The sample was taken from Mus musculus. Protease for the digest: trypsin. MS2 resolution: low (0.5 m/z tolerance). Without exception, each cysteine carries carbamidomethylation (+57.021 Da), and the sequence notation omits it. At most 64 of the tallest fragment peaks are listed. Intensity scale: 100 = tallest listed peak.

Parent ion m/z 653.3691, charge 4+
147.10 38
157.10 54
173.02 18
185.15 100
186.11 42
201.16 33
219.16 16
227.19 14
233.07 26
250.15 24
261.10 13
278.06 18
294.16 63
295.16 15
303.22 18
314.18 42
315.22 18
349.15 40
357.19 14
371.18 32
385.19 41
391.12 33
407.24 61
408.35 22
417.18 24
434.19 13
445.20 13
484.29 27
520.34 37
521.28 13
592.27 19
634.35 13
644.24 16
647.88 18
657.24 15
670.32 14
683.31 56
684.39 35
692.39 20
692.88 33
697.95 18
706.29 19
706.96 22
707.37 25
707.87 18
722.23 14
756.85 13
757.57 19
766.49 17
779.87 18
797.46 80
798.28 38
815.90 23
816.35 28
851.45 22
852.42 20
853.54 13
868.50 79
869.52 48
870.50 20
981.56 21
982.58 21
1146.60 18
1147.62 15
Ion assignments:
147.10 → y1
157.10 → a2
185.15 → b2
294.16 → y2
314.18 → b3
357.19 → a4
385.19 → b4
407.24 → y3
408.35 → y3 13C
484.29 → b5
520.34 → y4
521.28 → y4 13C
647.88 → b12-H2O++
683.31 → y5
706.29 → b13++
779.87 → b14++
797.46 → y6
798.28 → y6 13C
815.90 → b15++
851.45 → y7-NH3
868.50 → y7
869.52 → y7 13C
981.56 → y8
Likeliest peptide: IAEAVKKLDQDTVFALANYILFK
Conf.: 99%
Modified residues: none | Chemical formula: C123H196N28O34 | Theoretical neutral mass: 2609.4469 Da | Explained intensity: 52% | Cleavages seen: 14 of 22 | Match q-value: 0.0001 | Neutral mass: 2609.447 Da | Order not fixed by the main ion series: I1-A2, K6-V13